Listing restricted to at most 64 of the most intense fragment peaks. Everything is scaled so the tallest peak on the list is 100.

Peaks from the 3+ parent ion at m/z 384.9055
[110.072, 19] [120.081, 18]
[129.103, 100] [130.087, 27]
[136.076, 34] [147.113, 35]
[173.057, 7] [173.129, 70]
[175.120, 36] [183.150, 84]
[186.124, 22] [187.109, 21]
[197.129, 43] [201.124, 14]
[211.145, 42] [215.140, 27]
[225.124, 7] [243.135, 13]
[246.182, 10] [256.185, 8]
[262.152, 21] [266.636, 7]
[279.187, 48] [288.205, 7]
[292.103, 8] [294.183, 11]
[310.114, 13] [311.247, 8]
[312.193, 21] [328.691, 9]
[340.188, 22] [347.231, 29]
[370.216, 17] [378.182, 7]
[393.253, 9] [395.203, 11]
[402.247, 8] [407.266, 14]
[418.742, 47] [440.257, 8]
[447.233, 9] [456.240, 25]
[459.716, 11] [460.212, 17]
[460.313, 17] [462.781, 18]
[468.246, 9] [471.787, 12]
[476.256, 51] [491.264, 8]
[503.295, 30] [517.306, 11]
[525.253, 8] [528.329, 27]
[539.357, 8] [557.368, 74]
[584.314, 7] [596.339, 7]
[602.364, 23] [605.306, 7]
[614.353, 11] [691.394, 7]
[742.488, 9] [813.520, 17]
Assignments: 147.113 (y1 +K); 246.182 (y2 +V); 347.231 (y3 +T); 460.313 (y4 +I); 557.368 (y5 +P); 279.187 (y5^2); 742.488 (y7 +GK); 813.520 (y8 +A); 407.266 (y8^2); 471.787 (y9^2 +E); 528.329 (y10^2 +L); 211.145 (b2 +PL); 340.188 (b3 +E); 468.246 (b5 +AG); 596.339 (b6 +K); 129.103 (y1-H2O); 130.087 (y1-NH3); 539.357 (y5-H2O); 462.781 (y9-H2O^2); 183.150 (a2); 312.193 (a3)
Assignment: PLEAGKPITVK - confident
PTMs: none
Calculated monoisotopic mass: 1151.6914 Da
Precursor error: +2.8 ppm
Bonds covered: 10 of 10
Precursor neutral mass: 1151.695 Da

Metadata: Species sampled: Homo sapiens. Fragmentation technique: HCD.